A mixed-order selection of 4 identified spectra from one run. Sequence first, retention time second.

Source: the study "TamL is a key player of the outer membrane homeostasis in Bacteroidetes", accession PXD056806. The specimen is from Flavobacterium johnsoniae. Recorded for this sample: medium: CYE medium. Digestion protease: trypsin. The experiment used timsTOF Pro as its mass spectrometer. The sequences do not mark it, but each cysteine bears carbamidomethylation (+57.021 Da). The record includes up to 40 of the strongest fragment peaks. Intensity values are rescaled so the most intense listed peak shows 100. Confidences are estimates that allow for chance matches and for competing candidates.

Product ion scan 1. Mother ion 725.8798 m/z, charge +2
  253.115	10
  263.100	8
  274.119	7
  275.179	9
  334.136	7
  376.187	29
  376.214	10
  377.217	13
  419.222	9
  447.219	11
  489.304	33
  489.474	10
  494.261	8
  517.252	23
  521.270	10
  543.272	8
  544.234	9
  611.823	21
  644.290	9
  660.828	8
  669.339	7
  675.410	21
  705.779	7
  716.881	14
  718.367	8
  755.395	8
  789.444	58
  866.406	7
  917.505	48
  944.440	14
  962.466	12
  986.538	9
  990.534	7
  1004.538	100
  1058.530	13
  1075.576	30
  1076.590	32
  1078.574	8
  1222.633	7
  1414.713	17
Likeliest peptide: IDFASQNSVLTQK (confident, 99%)
Labelled peaks: 1004.538 (y9+), 789.444 (y7+), 917.505 (y8+), 489.304 (y4+), 1075.576 (y10+), 376.187 (b3+), 611.823 (y11++), 675.410 (y6+), 716.881 (prec-H2O++), 944.440 (b9-H2O+), 1058.530 (b10-NH3+), 962.466 (b9+), 447.219 (b4+), 376.214 (y3+), 986.538 (y9-H2O+), 494.261 (y9-NH3++), 660.828 (y12-NH3++), 263.100 (internal DF), 1222.633 (y11+), 669.339 (y12++)
RT: 51.0 min

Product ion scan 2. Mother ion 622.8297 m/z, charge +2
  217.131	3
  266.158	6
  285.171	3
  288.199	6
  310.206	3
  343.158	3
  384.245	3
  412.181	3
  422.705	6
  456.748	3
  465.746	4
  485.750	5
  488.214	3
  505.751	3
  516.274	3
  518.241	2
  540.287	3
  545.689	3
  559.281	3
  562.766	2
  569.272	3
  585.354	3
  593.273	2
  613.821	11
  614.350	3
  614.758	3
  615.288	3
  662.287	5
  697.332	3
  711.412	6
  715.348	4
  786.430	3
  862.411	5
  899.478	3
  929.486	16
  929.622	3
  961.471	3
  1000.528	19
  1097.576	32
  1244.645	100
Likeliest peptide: FPASMQSIVHK (confident, 99%)
Labelled peaks: 1244.645 (prec+), 1097.576 (y10+), 1000.528 (y9+), 929.486 (y8+), 613.821 (prec-H2O++), 711.412 (y6+), 266.158 (y2-H2O+), 862.411 (b8+), 217.131 (a2+), 540.287 (y10-H2O++), 961.471 (b9+)
RT: 43.5 min

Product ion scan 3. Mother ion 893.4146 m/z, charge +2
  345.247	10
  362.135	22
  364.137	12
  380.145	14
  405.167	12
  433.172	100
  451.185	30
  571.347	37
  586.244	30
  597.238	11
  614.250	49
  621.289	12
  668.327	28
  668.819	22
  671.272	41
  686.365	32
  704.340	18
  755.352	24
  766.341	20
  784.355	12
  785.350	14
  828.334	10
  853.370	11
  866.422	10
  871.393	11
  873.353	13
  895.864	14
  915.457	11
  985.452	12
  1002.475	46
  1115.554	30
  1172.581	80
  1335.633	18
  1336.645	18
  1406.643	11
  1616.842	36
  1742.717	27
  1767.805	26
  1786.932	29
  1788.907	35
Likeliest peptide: DYTAYGISNDDPEVVK (confident, 99%)
Labelled peaks: 433.172 (b4-H2O+), 1172.581 (y11+), 614.250 (b5+), 1002.475 (y9+), 671.272 (b6+), 571.347 (y5+), 686.365 (y6+), 451.185 (b4+), 1115.554 (y10+), 668.327 (y12++), 362.135 (b3-H2O+), 766.341 (b7-H2O+), 1335.633 (y12+), 1336.645 (y12+ isotope), 380.145 (b3+), 784.355 (b7+), 985.452 (y9-NH3+), 871.393 (b8+), 915.457 (y8+), 853.370 (b8-H2O+), 345.247 (y3+)
RT: 53.2 min

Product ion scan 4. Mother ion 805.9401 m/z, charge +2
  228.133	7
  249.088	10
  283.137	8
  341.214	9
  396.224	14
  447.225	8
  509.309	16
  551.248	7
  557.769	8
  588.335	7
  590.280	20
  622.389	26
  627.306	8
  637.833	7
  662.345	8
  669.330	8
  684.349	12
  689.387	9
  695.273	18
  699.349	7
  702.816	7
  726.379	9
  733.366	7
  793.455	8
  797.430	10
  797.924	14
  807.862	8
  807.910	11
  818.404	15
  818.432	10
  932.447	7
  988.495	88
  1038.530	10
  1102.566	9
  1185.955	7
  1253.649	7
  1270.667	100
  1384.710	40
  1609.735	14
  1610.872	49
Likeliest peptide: LLNPAIGNETLQEAK (confident, 99%)
Labelled peaks: 1270.667 (y12+), 1610.872 (prec+), 1384.710 (y13+), 622.389 (b6+), 509.309 (b5+), 396.224 (internal LNPA), 684.349 (y13-NH3++), 797.430 (prec-NH3++), 818.432 (y7+), 341.214 (b3+), 689.387 (y6+), 1102.566 (y10+), 793.455 (b8+), 1253.649 (y12-NH3+), 588.335 (y5+), 228.133 (internal LN)
RT: 55.4 min